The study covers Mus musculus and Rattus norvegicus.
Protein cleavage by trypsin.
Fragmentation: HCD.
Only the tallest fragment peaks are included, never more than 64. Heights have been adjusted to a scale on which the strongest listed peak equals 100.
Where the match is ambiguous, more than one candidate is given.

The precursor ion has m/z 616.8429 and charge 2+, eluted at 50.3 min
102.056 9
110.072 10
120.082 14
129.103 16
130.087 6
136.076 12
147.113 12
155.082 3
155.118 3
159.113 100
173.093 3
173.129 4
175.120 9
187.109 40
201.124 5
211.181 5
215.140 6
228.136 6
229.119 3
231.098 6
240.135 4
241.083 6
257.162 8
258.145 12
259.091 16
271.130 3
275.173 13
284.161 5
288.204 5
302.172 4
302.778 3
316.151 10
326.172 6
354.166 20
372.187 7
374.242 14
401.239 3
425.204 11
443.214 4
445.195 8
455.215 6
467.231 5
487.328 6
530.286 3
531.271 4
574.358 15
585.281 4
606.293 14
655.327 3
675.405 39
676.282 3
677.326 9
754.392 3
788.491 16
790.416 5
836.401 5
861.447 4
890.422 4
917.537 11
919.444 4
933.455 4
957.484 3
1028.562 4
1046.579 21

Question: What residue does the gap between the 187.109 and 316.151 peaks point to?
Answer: The separation is 129.042, consistent with glutamate (E) at residue mass 129.043.

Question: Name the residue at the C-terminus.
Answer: K = lysine.

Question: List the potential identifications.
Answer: SVEEITSLVQK
Certainty: 99%

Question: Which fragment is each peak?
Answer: 159.113 = a2+, 187.109 = b2+, 675.405 = y6+, 1046.579 = y9+, 788.491 = y7+, 129.103 = y1-H2O+, 259.091 = internal EE, 574.358 = y5+, 374.242 = y3+, 275.173 = y2+, 147.113 = y1+, 258.145 = y2-NH3+, 917.537 = y8+, 316.151 = b3+, 102.056 = immonium E, 257.162 = y2-H2O+, 445.195 = b4+, 130.087 = y1-NH3+, 231.098 = internal EE-CO, 228.136 = internal VQ, 487.328 = y4+, 215.140 = internal IT, 241.083 = internal EE-H2O, 201.124 = internal SL, 284.161 = internal ITS-H2O, 302.172 = internal ITS, 1028.562 = y9-H2O+, 173.129 = internal SL-CO, 401.239 = internal TSLV, 229.119 = internal VE

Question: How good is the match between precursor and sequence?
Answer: We calculate m/z 616.8403, so the error is +4.3 ppm.

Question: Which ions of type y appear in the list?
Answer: y1, y2, y3, y4, y5, y6, y7, y8 and y9.

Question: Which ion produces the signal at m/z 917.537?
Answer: Peak m/z 917.537 -> y8+: the last 8 residues (EITSLVQK), charge 1+.